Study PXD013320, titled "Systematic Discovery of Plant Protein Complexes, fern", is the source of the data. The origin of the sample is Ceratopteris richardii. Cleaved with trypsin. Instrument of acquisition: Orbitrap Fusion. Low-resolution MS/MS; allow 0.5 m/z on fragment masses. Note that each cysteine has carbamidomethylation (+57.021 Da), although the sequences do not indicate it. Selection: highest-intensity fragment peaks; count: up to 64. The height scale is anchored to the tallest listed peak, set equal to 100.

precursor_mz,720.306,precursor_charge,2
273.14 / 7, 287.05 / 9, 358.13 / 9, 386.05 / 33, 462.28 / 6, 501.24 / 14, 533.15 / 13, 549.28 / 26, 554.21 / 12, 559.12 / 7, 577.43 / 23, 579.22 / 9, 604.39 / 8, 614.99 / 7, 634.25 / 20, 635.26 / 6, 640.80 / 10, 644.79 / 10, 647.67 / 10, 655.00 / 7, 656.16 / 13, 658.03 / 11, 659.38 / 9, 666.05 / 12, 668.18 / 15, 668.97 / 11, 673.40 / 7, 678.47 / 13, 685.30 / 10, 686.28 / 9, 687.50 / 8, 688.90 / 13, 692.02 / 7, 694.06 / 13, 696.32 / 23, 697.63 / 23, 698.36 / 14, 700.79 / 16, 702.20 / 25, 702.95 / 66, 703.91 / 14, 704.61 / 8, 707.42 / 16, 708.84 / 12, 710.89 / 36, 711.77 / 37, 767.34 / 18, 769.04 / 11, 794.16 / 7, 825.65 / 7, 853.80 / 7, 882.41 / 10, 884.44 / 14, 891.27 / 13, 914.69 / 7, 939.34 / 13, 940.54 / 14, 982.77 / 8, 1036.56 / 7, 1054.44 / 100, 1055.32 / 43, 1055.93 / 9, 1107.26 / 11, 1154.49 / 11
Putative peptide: GDNVN[Deamidated]GDAFSESAR - confident
Modified residues: deamidation on N5
Molecular formula: C57H86N18O26
Intensity explained: 44%
Cleavages seen: 11 of 13
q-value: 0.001
From protein: Phospho-2-dehydro-3-deoxyheptonate aldolase (KP509_22G067800, A0A8T2S634)
Protein positions: 215-228
Species: Ceratopteris richardii
Stretches of unproven order: S12-R14
Annotated peaks: y10 (1054.44), y10 iso1 (1055.32), p-H2O^2 (711.77), b4 (386.05), y5 (549.28), y6 (696.32), y11^2 (577.43), y12^2 (634.25), y7 (767.34), b5 (501.24), b9 (891.27), b7-NH3 (656.16), y9 (939.34), b11 (1107.26), y8 (882.41), a4 (358.13), b3 (287.05), y13^2 (692.02), y10-H2O (1036.56), b7 (673.40), y4 (462.28)